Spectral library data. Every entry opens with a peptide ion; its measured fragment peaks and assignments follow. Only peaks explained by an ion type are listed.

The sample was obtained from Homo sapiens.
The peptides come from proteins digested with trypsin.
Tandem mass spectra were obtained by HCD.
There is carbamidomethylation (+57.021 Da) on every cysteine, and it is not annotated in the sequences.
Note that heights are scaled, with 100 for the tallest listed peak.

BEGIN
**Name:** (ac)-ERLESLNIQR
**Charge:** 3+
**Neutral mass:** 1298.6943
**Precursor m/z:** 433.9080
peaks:
m/z 158.092 intensité 14 (y1-NH3)
m/z 175.119 intensité 90 (y1)
m/z 303.178 intensité 40 (y2)
m/z 385.710 intensité 12 (b6(2+))
m/z 416.262 intensité 45 (y3)
m/z 427.906 intensité 14 (prec-H2O(3+))
m/z 499.274 intensité 13 (b8(2+))
m/z 513.278 intensité 26 (y4-NH3)
m/z 530.305 intensité 100 (y4)
m/z 564.828 intensité 48 (y9(2+))
m/z 643.388 intensité 18 (y5)
m/z 713.395 intensité 18 (y6-NH3)
m/z 730.421 intensité 29 (y6)
m/z 752.395 intensité 20 (b6-H2O)
m/z 972.549 intensité 22 (y8)
END
Probability correct: 90%